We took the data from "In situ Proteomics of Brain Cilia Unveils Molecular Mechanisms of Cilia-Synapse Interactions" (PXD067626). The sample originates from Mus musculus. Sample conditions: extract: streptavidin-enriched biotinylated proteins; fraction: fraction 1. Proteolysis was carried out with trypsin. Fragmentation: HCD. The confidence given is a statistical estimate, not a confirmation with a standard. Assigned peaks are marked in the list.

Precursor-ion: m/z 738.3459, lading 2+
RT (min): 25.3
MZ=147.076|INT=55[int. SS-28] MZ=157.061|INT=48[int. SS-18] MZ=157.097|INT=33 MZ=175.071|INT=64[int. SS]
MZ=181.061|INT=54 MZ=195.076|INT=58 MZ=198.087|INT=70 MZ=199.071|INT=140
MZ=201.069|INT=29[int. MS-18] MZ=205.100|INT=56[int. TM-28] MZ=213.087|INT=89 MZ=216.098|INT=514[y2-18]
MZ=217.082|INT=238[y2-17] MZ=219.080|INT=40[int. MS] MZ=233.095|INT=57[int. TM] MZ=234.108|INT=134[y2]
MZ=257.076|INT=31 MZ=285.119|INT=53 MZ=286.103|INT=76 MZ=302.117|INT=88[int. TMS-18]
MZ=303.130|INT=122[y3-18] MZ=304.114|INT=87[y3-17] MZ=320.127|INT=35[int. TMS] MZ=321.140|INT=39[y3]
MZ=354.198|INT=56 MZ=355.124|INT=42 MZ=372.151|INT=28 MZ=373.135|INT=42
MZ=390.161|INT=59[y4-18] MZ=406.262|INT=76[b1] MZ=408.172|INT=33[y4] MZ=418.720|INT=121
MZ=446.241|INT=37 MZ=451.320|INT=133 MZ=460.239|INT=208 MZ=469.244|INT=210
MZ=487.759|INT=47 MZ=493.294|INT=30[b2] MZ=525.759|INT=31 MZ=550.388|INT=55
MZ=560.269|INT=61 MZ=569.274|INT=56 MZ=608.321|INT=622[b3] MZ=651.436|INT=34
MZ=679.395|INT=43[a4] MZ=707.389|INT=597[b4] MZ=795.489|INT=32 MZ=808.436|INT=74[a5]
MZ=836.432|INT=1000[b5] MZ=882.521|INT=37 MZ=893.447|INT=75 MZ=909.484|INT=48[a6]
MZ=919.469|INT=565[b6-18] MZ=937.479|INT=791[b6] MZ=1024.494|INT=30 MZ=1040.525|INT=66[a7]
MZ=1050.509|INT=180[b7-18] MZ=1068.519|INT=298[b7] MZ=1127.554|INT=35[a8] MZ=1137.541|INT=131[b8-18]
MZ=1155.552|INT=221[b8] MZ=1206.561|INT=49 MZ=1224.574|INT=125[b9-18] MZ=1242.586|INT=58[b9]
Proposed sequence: (tmtpro)-TSDVETMSSQS - 0.99
PTMs: a TMTpro tag on the N-terminus
Chemical formula: C52[13C]7H99N13[15N]2O26S
Theoretical neutral mass: 1474.6782 Da
Precursor mass error: -0.6 ppm
Share of listed intensity explained: 77%
Bond coverage: 9 of 10
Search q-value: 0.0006
Source protein: Microtubule-associated protein 1B (Map1b, P14873)
Location: 1473-1483
Species: Mus musculus
Specificity: one end was not made by the enzyme